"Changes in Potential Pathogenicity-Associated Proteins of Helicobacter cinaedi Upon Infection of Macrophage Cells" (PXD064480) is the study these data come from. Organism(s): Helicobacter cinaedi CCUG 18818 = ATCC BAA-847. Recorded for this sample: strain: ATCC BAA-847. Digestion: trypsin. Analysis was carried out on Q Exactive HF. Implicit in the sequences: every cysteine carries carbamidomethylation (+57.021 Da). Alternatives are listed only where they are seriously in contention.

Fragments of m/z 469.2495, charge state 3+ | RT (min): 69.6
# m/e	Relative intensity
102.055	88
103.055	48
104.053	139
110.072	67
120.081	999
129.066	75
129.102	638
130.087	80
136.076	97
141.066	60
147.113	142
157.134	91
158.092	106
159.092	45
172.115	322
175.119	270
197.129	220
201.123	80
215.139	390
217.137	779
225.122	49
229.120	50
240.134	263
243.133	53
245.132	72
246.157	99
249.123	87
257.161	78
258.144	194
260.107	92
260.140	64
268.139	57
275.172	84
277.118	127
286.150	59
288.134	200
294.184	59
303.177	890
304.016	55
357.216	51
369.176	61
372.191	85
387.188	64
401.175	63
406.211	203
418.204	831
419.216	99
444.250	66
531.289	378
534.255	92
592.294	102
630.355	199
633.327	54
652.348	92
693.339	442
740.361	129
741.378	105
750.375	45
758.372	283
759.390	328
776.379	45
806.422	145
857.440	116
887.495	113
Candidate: ELFEKEVIDGAR
ID confidence: 99%
PTMs: none; Matched intensity: 55%; Bonds covered: 8 of 11; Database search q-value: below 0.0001; Source protein: ATP-dependent zinc metalloprotease FtsH (ftsH_2, A0AAI8ML69); Residues: 595-606; Observed mass: 1404.727 Da; Stretches of unproven order: E1-L2, F3-E4, K5-E6
Identified fragments:
102.055	a1
120.081	imm(F)
129.066	internal GA
158.092	y1-NH3
175.119	y1
201.123	internal EV-CO
215.139	a2
225.122	b2-H2O
229.120	internal EV
240.134	internal EK-H2O
243.133	b2
246.157	y2
249.123	internal FE-CO
258.144	internal EK
277.118	internal FE
286.150	y3-NH3
303.177	y3
357.216	internal KEV
369.176	internal EKE-H2O
372.191	b3-H2O
387.188	internal EKE
401.175	y4-NH3
418.204	y4
444.250	y8 2+
531.289	y5
534.255	internal FEKE
630.355	y6
758.372	b6-H2O
776.379	b6
857.440	b7-H2O
887.495	y8
Probably mixed in: MITWMQK/2 at m/z 469.24, with y1 147.113, b2 245.132, y2 275.172, y3 406.211, y4 592.294, y5 693.339, y6 806.422